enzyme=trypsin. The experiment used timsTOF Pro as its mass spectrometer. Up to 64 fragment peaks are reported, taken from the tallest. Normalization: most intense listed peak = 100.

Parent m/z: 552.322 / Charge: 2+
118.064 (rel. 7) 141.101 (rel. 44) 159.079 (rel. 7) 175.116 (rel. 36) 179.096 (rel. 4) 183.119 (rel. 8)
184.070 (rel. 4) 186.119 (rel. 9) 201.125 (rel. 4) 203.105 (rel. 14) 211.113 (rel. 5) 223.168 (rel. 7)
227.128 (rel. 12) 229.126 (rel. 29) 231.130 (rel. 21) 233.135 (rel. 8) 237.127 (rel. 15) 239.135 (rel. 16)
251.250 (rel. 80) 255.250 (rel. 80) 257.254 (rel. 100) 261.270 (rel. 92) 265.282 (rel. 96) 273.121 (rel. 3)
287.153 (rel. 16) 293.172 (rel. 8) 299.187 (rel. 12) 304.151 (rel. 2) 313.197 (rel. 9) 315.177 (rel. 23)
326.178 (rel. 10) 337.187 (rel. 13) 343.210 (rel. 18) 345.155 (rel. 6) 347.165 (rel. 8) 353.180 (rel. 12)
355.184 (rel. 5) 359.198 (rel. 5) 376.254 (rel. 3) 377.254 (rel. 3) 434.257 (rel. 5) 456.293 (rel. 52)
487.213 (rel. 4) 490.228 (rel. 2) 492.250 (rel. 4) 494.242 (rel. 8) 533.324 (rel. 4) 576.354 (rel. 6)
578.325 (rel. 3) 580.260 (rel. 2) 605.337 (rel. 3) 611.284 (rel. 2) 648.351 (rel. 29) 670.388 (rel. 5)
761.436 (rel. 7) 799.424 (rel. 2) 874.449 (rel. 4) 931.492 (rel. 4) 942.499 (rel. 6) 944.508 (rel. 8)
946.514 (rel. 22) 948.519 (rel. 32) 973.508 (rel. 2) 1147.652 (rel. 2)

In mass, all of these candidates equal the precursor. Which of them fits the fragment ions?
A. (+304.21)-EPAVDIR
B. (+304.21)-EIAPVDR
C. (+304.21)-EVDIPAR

Pick C, (+304.21)-EVDIPAR. Matched b and y ions stand at 3 for A, 3 for B and 8 for C.

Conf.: 0.90
Peaks accounted for: 175.116 [y1 +R], 343.210 [y3 +PA], 456.293 [y4 +I], 670.388 [y6 +VD], 434.257 [b1 +(+304.21)-E], 533.324 [b2 +V], 648.351 [b3 +D], 761.436 [b4 +I]